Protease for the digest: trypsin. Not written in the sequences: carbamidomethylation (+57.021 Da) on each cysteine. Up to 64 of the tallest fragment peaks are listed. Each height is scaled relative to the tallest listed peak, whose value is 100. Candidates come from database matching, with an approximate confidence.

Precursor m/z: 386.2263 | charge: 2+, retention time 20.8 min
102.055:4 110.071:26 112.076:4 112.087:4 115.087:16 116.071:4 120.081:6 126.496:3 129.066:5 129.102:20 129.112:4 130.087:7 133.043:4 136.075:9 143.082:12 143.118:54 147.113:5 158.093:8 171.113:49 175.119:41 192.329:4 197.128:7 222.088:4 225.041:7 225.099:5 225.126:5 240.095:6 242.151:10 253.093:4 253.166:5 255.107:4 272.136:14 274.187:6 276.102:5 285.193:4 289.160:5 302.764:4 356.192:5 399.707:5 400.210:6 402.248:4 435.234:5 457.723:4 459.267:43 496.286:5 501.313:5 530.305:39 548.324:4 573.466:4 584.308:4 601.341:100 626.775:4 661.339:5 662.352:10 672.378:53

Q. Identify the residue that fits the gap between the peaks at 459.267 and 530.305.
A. Between the peaks lies a gap of 71.038, matching alanine (A), for which the residue mass is 71.037.

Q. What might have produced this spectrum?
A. VAAAGLNR 0.99

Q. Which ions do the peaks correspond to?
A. 175.119: y1; 289.160: y2; 402.248: y3; 459.267: y4; 530.305: y5; 601.341: y6; 672.378: y7; 171.113: b2; 242.151: b3; 158.093: y1-NH3; 272.136: y2-NH3; 143.118: a2; 115.087: internal AA-CO; 129.066: internal AG; 143.082: internal AA; 356.192: internal AGLN; 112.087: imm(R-NH3); 129.112: imm(R)

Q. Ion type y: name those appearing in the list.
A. y1, y2, y3, y4, y5, y6 and y7.

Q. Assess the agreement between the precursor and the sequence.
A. m/z calculated: 386.2272. Resulting error: -2.4 ppm.

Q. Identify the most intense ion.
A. The ion y6 accounts for m/z 601.341: the last 6 residues (AAGLNR), charge 1+.